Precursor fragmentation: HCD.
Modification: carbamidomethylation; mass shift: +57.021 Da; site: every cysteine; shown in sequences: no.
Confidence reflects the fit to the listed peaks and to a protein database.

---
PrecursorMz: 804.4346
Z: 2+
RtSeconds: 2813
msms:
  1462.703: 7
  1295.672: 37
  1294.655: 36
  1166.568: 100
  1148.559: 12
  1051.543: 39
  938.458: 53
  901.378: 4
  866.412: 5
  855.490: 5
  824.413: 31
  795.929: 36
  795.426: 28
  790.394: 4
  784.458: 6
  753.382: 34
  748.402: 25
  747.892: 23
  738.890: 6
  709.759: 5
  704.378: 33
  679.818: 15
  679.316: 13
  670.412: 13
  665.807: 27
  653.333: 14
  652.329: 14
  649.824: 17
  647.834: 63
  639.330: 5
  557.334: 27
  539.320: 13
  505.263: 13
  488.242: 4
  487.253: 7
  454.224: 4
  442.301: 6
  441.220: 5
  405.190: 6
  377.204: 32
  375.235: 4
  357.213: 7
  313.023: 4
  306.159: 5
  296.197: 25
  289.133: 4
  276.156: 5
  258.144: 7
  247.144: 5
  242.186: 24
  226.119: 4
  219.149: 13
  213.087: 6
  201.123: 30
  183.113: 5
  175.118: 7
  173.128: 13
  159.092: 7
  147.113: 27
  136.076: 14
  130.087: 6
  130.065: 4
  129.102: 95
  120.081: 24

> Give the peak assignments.
imm F 120.081, y1-H2O 129.102, y1-NH3 130.087, y1 147.113, a2 173.128, b2-H2O 183.113, b2 201.123, int. IK 242.186, y2-H2O 258.144, y2 276.156, b3-H2O 296.197, int. IKD 357.213, y3 377.204, b4 442.301, y4-H2O 487.253, y4-NH3 488.242, y4 505.263, b5-H2O 539.320, b5 557.334, y11-NH3^2 639.330, y11^2 647.834, y5 652.329, b6 670.412, y12^2 704.378, y13-H2O^2 738.890, y13^2 747.892, y6 753.382, b7 784.458, p-H2O^2 795.426, p-NH3^2 795.929, y7 824.413, b8 855.490, y8 938.458, y9 1051.543, y10-H2O 1148.559, y10 1166.568, y11 1294.655

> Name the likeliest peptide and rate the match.
ISIKDLNATFQTEK
P(correct): 99%

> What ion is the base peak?
The signal at m/z 1166.568 corresponds to y10, namely the last 10 residues (DLNATFQTEK), charge 1+.